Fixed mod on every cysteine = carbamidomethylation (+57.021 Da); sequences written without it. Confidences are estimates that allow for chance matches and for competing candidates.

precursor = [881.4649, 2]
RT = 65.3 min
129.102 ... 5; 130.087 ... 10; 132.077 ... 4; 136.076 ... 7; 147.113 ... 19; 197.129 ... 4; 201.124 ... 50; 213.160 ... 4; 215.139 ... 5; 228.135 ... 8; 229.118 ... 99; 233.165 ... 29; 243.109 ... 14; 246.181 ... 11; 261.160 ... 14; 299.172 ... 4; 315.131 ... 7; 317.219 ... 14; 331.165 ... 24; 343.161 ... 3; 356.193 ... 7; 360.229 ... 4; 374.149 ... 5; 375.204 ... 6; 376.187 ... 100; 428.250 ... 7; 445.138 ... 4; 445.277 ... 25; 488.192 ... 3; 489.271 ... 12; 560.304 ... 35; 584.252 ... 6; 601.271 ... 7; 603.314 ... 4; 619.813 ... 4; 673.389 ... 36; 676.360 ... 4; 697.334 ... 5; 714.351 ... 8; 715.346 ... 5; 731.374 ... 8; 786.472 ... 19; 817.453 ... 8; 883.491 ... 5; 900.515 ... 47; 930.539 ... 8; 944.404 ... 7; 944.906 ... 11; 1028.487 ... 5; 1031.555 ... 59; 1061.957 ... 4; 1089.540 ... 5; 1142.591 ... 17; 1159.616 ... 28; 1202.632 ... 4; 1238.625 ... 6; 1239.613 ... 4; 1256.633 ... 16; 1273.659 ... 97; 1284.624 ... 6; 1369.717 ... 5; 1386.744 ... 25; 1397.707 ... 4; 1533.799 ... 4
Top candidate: DLFINQMNLLDQAVK (confidence 99%)
Precursor mass error: +1.2 ppm
Explained intensity: 85%
Species: Synechocystis sp.
Precursor neutral mass: 1760.915 Da
Identified fragments:
mz,ion
129.102,y_1-H2O
130.087,y_1-NH3
147.113,y_1
201.124,a_2
228.135,int IN
229.118,b_2
233.165,int LF-CO
243.109,int NQ
246.181,y_2
261.160,int LF
299.172,int QAV
315.131,int DQA
317.219,y_3
356.193,int INQ
374.149,int NQM
375.204,int FIN
376.187,b_3
428.250,y_4-NH3
445.277,y_4
488.192,int NQMN
489.271,b_4
560.304,y_5
603.314,b_5
673.389,y_6
714.351,b_6-NH3
731.374,b_6
786.472,y_7
883.491,y_8-NH3
900.515,y_8
1031.555,y_9
1089.540,b_9
1142.591,y_10-NH3
1159.616,y_10
1202.632,b_10
1256.633,y_11-NH3
1273.659,y_11
1369.717,y_12-NH3
1386.744,y_12
1533.799,y_13

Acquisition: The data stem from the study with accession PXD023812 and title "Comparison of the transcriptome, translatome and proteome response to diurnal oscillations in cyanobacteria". In terms of species, the sample is from Synechocystis sp. PCC 6803 substr. GT-I. Experimental condition: strain: PCC 6803 substrain GT-I; material: cells; medium: BG-11; setting: turbidostat photobioreactor, artificial day-night light regime, 7% CO2. Protease for the digest: trypsin. Peptides were fragmented with HCD and the spectra were recorded on Q Exactive HF.